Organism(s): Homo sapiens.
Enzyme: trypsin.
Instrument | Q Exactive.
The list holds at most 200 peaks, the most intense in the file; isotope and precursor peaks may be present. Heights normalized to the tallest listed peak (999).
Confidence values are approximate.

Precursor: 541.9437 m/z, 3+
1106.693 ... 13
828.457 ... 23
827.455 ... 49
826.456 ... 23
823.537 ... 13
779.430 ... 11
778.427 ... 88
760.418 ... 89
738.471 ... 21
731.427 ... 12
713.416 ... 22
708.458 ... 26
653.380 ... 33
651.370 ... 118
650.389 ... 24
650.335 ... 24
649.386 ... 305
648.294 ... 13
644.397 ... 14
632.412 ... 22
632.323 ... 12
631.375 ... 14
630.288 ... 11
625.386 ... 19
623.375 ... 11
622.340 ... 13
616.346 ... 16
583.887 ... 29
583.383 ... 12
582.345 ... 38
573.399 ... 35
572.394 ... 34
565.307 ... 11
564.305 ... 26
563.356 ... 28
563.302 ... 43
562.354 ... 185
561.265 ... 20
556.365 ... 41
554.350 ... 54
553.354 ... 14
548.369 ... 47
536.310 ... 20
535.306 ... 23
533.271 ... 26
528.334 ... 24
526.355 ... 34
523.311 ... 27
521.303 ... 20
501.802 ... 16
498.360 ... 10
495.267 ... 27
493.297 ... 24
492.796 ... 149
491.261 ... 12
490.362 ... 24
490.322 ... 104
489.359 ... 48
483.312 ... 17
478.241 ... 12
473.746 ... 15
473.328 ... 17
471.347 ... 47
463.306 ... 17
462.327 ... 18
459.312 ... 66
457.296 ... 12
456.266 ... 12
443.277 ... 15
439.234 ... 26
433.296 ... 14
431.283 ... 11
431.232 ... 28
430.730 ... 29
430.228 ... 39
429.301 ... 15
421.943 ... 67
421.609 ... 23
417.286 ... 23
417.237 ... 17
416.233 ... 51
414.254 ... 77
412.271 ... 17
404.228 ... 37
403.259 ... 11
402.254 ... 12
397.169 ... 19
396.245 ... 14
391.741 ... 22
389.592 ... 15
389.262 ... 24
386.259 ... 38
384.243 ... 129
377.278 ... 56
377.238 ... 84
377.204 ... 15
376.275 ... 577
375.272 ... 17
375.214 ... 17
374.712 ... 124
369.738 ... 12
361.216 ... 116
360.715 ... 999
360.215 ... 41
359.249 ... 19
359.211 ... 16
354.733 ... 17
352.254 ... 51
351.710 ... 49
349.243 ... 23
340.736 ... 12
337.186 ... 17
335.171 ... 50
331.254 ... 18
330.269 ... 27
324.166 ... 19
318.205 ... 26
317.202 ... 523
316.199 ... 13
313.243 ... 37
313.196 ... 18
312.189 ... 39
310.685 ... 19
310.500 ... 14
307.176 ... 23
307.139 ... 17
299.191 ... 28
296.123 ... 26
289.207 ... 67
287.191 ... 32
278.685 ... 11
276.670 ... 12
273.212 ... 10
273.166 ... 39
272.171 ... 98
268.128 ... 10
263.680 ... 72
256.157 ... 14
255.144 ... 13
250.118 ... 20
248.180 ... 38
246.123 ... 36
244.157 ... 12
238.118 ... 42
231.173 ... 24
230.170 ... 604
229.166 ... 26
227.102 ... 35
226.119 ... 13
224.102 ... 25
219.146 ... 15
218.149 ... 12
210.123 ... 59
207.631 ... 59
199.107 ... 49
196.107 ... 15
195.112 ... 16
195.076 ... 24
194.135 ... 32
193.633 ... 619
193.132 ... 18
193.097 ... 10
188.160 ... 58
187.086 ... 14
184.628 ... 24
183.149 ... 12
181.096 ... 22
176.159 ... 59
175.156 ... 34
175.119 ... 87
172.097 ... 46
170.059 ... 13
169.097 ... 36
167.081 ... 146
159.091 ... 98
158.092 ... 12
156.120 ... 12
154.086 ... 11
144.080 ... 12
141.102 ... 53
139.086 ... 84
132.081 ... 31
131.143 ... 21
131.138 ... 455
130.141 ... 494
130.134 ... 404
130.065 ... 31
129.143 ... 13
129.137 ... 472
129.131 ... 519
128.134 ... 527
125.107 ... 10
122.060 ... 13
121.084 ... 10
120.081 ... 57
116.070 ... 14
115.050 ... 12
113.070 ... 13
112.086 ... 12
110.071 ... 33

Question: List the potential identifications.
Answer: {"(tmt)-SPPAS(ph)PESWK(tmt)": "99%"}

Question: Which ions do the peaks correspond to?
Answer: 128.13: reporter, 129.13: reporter, 129.14: reporter, 129.14: reporter, 130.13: reporter, 130.14: reporter, 131.14: reporter, 131.14: reporter, 159.09: W immonium, 230.17: intact tag, 231.17: intact tag iso1, 273.17: y(2)-NH3++, 289.21: a(1)+, 317.20: b(1)+, 318.21: b(1)+ iso1, 359.25: y(1)-NH3+, 376.28: y(1)+, 377.28: y(1)+ iso1, 386.26: a(2)+, 396.25: b(2)-H2O+, 414.25: b(2)+, 483.31: a(3)+, 554.35: a(4)+, 562.35: y(2)+, 563.36: y(2)+ iso1, 582.35: b(4)+, 631.38: y(3)-H2O+, 649.39: y(3)+, 650.39: y(3)+ iso1, 651.37: b(5)-H3PO4+, 760.42: y(4)-H2O+, 778.43: y(4)+, 779.43: y(4)+ iso1

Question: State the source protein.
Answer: Chromosome alignment-maintaining phosphoprotein 1 (CHAMP1, Q96JM3), residues 382 to 391.

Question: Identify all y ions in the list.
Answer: y1, y2, y3 and y4.

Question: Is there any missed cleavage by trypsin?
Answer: None present.

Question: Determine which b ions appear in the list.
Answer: b1, b2 and b4.